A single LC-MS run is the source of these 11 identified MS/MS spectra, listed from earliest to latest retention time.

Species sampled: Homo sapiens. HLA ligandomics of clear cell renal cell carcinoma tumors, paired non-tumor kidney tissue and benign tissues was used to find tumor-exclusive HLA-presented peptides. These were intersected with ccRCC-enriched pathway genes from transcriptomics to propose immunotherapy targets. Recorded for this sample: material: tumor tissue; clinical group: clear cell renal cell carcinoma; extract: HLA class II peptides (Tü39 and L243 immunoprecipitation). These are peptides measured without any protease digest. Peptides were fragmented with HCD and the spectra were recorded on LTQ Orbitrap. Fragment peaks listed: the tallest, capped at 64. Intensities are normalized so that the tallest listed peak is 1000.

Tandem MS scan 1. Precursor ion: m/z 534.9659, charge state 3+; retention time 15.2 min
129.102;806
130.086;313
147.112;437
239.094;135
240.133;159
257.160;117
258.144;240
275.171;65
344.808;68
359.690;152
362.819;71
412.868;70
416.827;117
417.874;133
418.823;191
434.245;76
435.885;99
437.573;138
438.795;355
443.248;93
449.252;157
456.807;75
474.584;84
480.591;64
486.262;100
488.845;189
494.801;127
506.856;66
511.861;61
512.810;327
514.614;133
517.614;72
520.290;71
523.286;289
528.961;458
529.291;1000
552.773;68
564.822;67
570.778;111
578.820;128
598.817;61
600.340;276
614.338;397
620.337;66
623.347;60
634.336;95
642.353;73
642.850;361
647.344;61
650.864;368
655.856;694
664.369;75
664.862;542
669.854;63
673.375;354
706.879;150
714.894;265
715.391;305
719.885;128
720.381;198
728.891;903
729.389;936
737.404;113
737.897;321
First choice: GGGYRARPAKAAATQK (strong)
Theoretical neutral mass: 1601.8750 Da | Intensity explained: 52% | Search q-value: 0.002 | Measured neutral mass: 1601.876 Da
Matched peaks:
m/z 129.102: y1-H2O
m/z 130.086: y1-NH3
m/z 147.112: y1
m/z 257.160: y2-H2O
m/z 258.144: y2-NH3
m/z 275.171: y2
m/z 359.690: b7^2
m/z 528.961: precursor-H2O^3
m/z 529.291: precursor-NH3^3
m/z 578.820: b12^2
m/z 614.338: b13^2
m/z 655.856: b14-H2O^2
m/z 664.862: b14^2
m/z 719.885: b15-H2O^2
m/z 720.381: b15-NH3^2
m/z 728.891: b15^2
m/z 729.389: b15^2+i

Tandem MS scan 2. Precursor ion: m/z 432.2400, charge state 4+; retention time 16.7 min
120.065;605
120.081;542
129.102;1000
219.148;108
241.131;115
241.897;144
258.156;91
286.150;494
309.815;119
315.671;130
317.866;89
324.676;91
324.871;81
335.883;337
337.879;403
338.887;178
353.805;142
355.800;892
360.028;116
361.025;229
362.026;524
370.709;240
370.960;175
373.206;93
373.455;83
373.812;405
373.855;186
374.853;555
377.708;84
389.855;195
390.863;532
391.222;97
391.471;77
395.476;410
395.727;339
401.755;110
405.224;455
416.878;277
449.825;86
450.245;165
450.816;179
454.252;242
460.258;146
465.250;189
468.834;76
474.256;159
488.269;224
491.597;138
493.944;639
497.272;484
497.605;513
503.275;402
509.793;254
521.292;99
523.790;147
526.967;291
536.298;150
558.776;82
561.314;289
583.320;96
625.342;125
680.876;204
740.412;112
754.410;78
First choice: REFKSEKGRNKFVT (strong)
Theoretical neutral mass: 1724.9322 Da | Intensity explained: 24% | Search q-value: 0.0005 | Measured neutral mass: 1724.931 Da
Matched peaks:
m/z 120.065: y1
m/z 120.081: imm(F)
m/z 258.156: a2
m/z 286.150: b2
m/z 315.671: b5-H2O^2
m/z 324.676: b5^2
m/z 405.224: a3
m/z 454.252: b11^3
m/z 503.275: b12^3
m/z 536.298: b13^3
m/z 561.314: b4
m/z 583.320: y10^2
m/z 680.876: b11^2
m/z 754.410: b12^2

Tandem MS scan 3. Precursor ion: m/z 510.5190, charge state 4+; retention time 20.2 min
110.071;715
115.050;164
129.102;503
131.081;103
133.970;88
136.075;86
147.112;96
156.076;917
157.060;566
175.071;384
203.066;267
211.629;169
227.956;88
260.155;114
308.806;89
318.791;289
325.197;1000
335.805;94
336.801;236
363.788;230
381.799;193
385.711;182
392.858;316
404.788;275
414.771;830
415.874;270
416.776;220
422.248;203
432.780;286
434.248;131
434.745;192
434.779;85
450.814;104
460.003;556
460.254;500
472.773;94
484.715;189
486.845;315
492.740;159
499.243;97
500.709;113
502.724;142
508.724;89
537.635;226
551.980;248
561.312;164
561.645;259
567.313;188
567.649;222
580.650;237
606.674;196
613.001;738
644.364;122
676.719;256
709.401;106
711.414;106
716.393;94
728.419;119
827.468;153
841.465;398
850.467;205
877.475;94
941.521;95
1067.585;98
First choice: SDPETRVKIQDAHRLHH (strong)
Theoretical neutral mass: 2038.0457 Da | Intensity explained: 30% | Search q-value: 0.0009 | Measured neutral mass: 2038.047 Da
Matched peaks:
m/z 110.071: imm(H)
m/z 156.076: y1
m/z 175.071: a2
m/z 203.066: b2
m/z 385.711: y6^2
m/z 460.003: y15^4
m/z 460.254: y15^4+i
m/z 537.635: y13^3
m/z 580.650: y14^3
m/z 613.001: y15^3
m/z 711.414: internal PETRVK

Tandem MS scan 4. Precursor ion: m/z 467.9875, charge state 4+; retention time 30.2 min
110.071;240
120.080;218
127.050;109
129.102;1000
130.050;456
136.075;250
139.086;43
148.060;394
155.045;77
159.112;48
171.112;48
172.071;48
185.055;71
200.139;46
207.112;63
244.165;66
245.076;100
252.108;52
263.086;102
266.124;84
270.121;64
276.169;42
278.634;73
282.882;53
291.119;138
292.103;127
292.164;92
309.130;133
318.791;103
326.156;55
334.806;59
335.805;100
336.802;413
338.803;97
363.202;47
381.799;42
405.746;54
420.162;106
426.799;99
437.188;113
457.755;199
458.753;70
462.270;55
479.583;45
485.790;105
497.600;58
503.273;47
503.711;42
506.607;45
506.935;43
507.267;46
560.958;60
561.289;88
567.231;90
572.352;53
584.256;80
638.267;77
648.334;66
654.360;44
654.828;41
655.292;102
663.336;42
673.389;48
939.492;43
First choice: GNHQFAKYKSFKVADE (very strong)
Theoretical neutral mass: 1867.9217 Da | Intensity explained: 49% | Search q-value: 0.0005 | Measured neutral mass: 1867.921 Da
Matched peaks:
m/z 110.071: imm(H)
m/z 120.080: imm(F)
m/z 130.050: y1-H2O
m/z 136.075: imm(Y)
m/z 148.060: y1
m/z 155.045: b2-NH3
m/z 171.112: internal VA
m/z 172.071: b2
m/z 200.139: internal AK
m/z 245.076: y2-H2O
m/z 252.108: internal NH
m/z 263.086: y2
m/z 266.124: internal HQ
m/z 276.169: internal FK
m/z 291.119: b3-H2O
m/z 292.103: b3-NH3
m/z 292.164: internal KY
m/z 309.130: b3
m/z 363.202: internal AKY
m/z 420.162: b4-NH3
m/z 437.188: b4
m/z 462.270: internal SFKV
m/z 479.583: b12^3
m/z 561.289: y5
m/z 567.231: b5-NH3
m/z 584.256: b5
m/z 638.267: b6-NH3
m/z 654.828: b11^2
m/z 655.292: b6

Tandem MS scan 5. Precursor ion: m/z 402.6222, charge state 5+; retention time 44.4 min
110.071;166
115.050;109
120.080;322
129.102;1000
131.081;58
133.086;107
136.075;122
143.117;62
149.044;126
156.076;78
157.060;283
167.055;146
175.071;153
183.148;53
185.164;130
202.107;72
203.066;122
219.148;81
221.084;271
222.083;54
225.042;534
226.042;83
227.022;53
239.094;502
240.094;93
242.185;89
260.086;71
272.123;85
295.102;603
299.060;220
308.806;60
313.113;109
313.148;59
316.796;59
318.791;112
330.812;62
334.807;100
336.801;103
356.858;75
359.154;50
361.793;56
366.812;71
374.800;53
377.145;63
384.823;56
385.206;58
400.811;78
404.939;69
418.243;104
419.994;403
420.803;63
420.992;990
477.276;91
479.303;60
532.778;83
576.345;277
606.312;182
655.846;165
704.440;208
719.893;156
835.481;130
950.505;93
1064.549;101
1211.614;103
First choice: VSDGVIKVFNDMKVRKSS (very strong)
Theoretical neutral mass: 2008.0775 Da | Intensity explained: 24% | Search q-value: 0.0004 | Measured neutral mass: 2008.075 Da
Matched peaks:
m/z 120.080: imm(F)
m/z 175.071: y2-H2O
m/z 260.086: internal SDG
m/z 272.123: internal DGV
m/z 359.154: b4
m/z 377.145: internal FND
m/z 385.206: internal DGVI
m/z 418.243: y7^2
m/z 477.276: y4
m/z 532.778: y9^2
m/z 576.345: y5
m/z 606.312: y10^2
m/z 655.846: y11^2
m/z 704.440: y6
m/z 719.893: y12^2
m/z 835.481: y7
m/z 950.505: y8
m/z 1064.549: y9
m/z 1211.614: y10

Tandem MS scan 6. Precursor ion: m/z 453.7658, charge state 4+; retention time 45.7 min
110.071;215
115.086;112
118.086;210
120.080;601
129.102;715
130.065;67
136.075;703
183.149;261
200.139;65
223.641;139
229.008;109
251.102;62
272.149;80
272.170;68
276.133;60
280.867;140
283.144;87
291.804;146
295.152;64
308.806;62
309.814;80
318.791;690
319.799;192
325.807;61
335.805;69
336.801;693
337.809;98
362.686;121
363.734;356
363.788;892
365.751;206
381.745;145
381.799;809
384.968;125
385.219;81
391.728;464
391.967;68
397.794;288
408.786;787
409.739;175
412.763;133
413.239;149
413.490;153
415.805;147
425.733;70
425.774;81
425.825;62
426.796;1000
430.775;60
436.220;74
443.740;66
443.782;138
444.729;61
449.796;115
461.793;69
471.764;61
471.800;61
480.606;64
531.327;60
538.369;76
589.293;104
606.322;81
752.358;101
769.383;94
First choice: KKAYDYFQAKKIPIV (strong)
Theoretical neutral mass: 1811.0345 Da | Intensity explained: 20% | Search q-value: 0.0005 | Measured neutral mass: 1811.034 Da
Matched peaks:
m/z 118.086: y1
m/z 120.080: imm(F)
m/z 129.102: b2^2
m/z 136.075: imm(Y)
m/z 295.152: b5-NH3^2
m/z 589.293: b5-NH3
m/z 606.322: b5
m/z 752.358: b6-NH3
m/z 769.383: b6

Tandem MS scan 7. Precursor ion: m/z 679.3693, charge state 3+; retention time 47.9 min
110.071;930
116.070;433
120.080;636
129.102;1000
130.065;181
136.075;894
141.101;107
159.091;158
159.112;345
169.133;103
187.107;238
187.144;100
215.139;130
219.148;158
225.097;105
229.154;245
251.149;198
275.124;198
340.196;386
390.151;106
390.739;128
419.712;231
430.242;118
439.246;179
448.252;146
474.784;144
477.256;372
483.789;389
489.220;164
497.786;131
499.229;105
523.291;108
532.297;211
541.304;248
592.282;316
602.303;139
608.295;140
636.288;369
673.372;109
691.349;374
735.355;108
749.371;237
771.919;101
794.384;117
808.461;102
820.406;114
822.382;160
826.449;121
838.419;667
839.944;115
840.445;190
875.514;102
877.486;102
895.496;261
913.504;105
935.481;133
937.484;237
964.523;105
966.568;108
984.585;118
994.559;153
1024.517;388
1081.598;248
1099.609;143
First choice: EPKRTLTSVSVFVDHHLA (strong)
Theoretical neutral mass: 2035.0851 Da | Intensity explained: 55% | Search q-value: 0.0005 | Measured neutral mass: 2035.086 Da
Matched peaks:
m/z 110.071: imm(H)
m/z 120.080: imm(F)
m/z 159.112: internal SV-CO
m/z 187.107: internal SV
m/z 187.144: internal TL-CO
m/z 215.139: internal TL
m/z 251.149: internal HL
m/z 275.124: internal HH
m/z 340.196: y3
m/z 390.151: internal DHH
m/z 419.712: y7^2
m/z 448.252: b8-H2O^2
m/z 477.256: y4
m/z 489.220: internal VDHH
m/z 497.786: b9-H2O^2
m/z 499.229: internal FVDH
m/z 541.304: b10-H2O^2
m/z 592.282: y5
m/z 673.372: b12^2
m/z 691.349: y6
m/z 808.461: b7-H2O
m/z 820.406: y7-H2O
m/z 838.419: y7
m/z 839.944: b15-H2O^2
m/z 840.445: b15-NH3^2
m/z 895.496: b8-H2O
m/z 913.504: b8
m/z 937.484: y8
m/z 994.559: b9-H2O
m/z 1024.517: y9
m/z 1081.598: b10-H2O
m/z 1099.609: b10

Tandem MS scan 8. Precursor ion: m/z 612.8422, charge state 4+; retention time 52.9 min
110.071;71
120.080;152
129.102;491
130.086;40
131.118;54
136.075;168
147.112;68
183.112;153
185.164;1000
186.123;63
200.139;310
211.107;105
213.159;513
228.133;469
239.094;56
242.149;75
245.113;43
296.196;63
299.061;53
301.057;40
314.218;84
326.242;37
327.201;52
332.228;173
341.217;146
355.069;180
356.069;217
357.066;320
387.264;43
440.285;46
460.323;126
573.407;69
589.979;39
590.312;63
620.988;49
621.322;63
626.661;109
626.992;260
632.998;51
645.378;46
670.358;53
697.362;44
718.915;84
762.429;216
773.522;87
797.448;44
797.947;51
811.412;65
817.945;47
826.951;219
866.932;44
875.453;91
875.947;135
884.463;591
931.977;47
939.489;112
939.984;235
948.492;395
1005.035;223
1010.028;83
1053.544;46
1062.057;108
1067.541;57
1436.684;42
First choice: LVLNLQDESFTRGSDSLIKGKK (very strong)
Theoretical neutral mass: 2447.3384 Da | Intensity explained: 73% | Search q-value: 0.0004 | Measured neutral mass: 2447.340 Da
Matched peaks:
m/z 120.080: imm(F)
m/z 129.102: y1-H2O
m/z 130.086: y1-NH3
m/z 147.112: y1
m/z 185.164: a2
m/z 186.123: internal KG
m/z 200.139: internal LN-CO
m/z 213.159: b2
m/z 228.133: internal LN
m/z 242.149: internal LQ
m/z 314.218: y3-H2O
m/z 326.242: b3
m/z 327.201: internal VLN
m/z 332.228: y3
m/z 341.217: internal LNL
m/z 387.264: y7^2
m/z 440.285: b4
m/z 460.323: y4
m/z 573.407: y5
m/z 589.979: y16^3
m/z 590.312: y16^3+i
m/z 645.378: y12^2
m/z 670.358: y18^3
m/z 718.915: y13^2
m/z 762.429: y14^2
m/z 773.522: y7
m/z 817.945: y15-H2O^2
m/z 826.951: y15^2
m/z 875.453: y16-H2O^2
m/z 875.947: y16-NH3^2
m/z 884.463: y16^2
m/z 939.489: y17-H2O^2
m/z 939.984: y17-NH3^2
m/z 948.492: y17^2
m/z 1005.035: y18^2
m/z 1053.544: y19-NH3^2
m/z 1062.057: y19^2

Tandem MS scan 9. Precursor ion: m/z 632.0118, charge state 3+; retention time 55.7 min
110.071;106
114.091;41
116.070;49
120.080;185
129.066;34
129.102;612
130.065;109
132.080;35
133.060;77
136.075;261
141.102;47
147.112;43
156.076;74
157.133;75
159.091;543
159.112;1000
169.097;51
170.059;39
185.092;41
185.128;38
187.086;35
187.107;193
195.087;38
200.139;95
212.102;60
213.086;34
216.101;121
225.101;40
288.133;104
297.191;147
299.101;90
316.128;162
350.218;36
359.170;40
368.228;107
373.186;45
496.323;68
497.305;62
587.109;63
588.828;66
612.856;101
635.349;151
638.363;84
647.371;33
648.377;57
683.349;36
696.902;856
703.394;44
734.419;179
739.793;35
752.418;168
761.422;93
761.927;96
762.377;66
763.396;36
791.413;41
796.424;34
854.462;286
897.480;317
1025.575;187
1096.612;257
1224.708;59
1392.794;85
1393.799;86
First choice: SVWEPAKAKYVFRDVV (very strong)
Theoretical neutral mass: 1893.0149 Da | Intensity explained: 70% | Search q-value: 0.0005 | Measured neutral mass: 1893.014 Da
Matched peaks:
m/z 120.080: imm(F)
m/z 136.075: imm(Y)
m/z 159.091: imm(W)
m/z 159.112: a2
m/z 169.097: b2-H2O
m/z 187.107: b2
m/z 200.139: internal AK
m/z 288.133: internal WE-CO
m/z 297.191: internal PAK
m/z 316.128: internal WE
m/z 368.228: internal PAKA
m/z 373.186: b3
m/z 496.323: internal PAKAK
m/z 612.856: y10^2
m/z 635.349: y5
m/z 648.377: y11^2
m/z 696.902: y12^2
m/z 734.419: y6
m/z 752.418: y13-H2O^2
m/z 761.422: y13^2
m/z 761.927: y13^2+i
m/z 854.462: y14^2
m/z 897.480: y7
m/z 1025.575: y8
m/z 1096.612: y9
m/z 1224.708: y10
m/z 1392.794: y12
m/z 1393.799: y12+i

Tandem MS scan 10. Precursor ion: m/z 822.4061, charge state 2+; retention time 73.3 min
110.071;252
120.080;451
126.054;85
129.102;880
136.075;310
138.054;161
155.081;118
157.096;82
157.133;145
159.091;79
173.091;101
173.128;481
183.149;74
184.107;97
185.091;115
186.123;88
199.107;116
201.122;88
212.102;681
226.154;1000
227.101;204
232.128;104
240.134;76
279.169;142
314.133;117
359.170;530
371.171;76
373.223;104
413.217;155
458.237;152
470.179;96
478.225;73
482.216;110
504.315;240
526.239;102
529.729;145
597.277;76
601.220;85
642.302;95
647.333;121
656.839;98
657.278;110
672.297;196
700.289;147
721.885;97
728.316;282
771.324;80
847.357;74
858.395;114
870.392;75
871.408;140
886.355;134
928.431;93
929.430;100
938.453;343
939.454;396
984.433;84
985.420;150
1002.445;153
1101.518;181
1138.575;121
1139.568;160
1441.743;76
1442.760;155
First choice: IAPNFVMSAAHCVANV (strong)
Theoretical neutral mass: 1642.7960 Da | Intensity explained: 16% | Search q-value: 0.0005 | Measured neutral mass: 1642.798 Da
Matched peaks:
m/z 110.071: imm(H)
m/z 120.080: imm(F)
m/z 157.133: a2
m/z 232.128: y2
m/z 642.302: y6
m/z 871.408: y9
m/z 984.433: y10-H2O
m/z 985.420: y10-NH3
m/z 1002.445: y10
m/z 1101.518: y11
m/z 1139.568: b11

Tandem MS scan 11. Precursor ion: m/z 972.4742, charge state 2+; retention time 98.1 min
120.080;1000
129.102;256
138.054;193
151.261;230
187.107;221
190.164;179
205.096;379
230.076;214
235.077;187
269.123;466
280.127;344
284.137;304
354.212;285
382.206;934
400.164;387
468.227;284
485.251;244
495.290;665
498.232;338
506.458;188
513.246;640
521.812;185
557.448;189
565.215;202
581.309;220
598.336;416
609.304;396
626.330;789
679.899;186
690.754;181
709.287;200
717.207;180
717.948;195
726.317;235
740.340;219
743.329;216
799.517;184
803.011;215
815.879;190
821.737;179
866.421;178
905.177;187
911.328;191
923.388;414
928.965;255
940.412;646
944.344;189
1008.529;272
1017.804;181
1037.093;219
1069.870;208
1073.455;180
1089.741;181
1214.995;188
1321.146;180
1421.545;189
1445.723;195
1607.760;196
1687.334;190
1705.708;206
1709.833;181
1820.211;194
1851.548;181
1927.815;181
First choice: MPGNIIPWVDNNVDVFGG (strong)
Theoretical neutral mass: 1942.9247 Da | Intensity explained: 39% | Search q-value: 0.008 | Measured neutral mass: 1942.934 Da
Matched peaks:
m/z 120.080: imm(F)
m/z 269.123: internal PGN
m/z 280.127: y3
m/z 382.206: internal PGNI
m/z 400.164: b4
m/z 485.251: a5
m/z 495.290: internal PGNII
m/z 498.232: internal PWVD
m/z 513.246: b5
m/z 598.336: a6
m/z 609.304: b6-NH3
m/z 626.330: b6
m/z 726.317: internal PWVDNN
m/z 1008.529: b9